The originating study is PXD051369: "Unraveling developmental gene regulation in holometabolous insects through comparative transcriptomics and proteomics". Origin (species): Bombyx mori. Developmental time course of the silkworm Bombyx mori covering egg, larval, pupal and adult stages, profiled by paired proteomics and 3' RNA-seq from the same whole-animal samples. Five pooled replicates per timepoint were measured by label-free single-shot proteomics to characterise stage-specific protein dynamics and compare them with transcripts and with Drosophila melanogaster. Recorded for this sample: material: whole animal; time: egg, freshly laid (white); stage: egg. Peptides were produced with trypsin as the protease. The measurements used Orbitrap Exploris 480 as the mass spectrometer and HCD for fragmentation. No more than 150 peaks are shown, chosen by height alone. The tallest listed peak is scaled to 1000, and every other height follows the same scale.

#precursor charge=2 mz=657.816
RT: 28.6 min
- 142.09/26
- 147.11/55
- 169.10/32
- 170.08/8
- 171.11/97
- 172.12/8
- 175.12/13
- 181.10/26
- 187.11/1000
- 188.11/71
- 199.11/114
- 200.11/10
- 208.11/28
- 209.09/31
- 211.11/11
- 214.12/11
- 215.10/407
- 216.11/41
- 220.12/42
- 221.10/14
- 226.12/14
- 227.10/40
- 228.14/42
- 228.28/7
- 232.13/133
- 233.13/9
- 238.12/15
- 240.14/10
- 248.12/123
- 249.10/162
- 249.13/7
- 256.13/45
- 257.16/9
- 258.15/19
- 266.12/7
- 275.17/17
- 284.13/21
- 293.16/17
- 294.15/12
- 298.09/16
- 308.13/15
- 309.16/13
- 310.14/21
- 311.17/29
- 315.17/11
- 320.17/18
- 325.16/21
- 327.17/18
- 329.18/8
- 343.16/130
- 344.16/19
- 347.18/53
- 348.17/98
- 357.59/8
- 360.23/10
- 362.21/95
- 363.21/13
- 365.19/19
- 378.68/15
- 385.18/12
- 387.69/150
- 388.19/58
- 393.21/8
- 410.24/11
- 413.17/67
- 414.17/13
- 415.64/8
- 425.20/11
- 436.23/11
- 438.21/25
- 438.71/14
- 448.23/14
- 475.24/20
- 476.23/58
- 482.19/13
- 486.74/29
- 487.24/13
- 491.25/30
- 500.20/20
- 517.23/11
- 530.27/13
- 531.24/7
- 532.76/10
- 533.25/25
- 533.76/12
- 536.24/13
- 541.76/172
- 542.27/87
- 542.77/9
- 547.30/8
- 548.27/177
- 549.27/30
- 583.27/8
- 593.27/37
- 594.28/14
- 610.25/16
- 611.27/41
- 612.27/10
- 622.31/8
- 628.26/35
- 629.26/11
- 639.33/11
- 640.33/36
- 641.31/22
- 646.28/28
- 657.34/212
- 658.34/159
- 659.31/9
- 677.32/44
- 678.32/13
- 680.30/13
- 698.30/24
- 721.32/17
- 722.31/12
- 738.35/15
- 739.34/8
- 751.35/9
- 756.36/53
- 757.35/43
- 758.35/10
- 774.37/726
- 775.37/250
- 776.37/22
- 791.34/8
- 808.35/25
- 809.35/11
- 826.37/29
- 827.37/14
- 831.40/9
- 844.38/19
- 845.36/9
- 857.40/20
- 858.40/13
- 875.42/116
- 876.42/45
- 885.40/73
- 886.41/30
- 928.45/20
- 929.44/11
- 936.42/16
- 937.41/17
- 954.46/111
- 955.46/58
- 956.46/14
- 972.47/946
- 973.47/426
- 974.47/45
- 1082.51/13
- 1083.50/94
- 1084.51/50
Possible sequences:
  DVQPTPEGESQK - 99%
Elemental formula: C54H87N15O23
Theoretical neutral mass: 1313.6099 Da
Explained intensity: 73%
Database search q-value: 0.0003
Organism: Bombyx mori
Stretches of unproven order: D1-V2
Identified fragments:
y1 147.11
PT-CO internal 171.11
PT-CO internal 13C 172.12
PT-H2O internal 181.10
a2 187.11
a2 13C 188.11
PT internal 199.11
PT internal 13C 200.11
PE-H2O internal 209.09
b2 215.10
b2 13C 216.11
QP internal 226.12
PE internal 227.10
VQ internal 228.14
y2-H2O 257.16
y2-NH3 258.15
y2 275.17
PEG internal 284.13
QPT-H2O internal 309.16
a3 315.17
b3-H2O 325.16
QPT internal 327.17
b3 343.16
y3 362.21
y3 13C 363.21
y7-H2O 2+ 378.68
TPEG internal 385.18
y7 2+ 387.69
y7 2+ 13C 388.19
PEGE internal 413.17
PEGE internal 13C 414.17
PTPE internal 425.20
y8 2+ 438.21
y8 2+ 13C 438.71
y9 2+ 486.74
y9 2+ 13C 487.24
y4 491.25
PEGES internal 500.20
y5-NH3 531.24
y10-H2O 2+ 541.76
y10-H2O 2+ 13C 542.27
y10-H2O 2+ 13C2 542.77
y5 548.27
y5 13C 549.27
PEGESQ internal 628.26
y6 677.32
y6 13C 678.32
y7-H2O 756.36
y7 774.37
y7 13C 775.37
y7 13C2 776.37
y8-H2O 857.40
y8-H2O 13C 858.40
y8 875.42
y8 13C 876.42
y9-H2O 954.46
y9-H2O 13C 955.46
y9-H2O 13C2 956.46
y9 972.47
y9 13C 973.47
y9 13C2 974.47
y10-H2O 1082.51
y10-NH3 1083.50
y10-NH3 13C 1084.51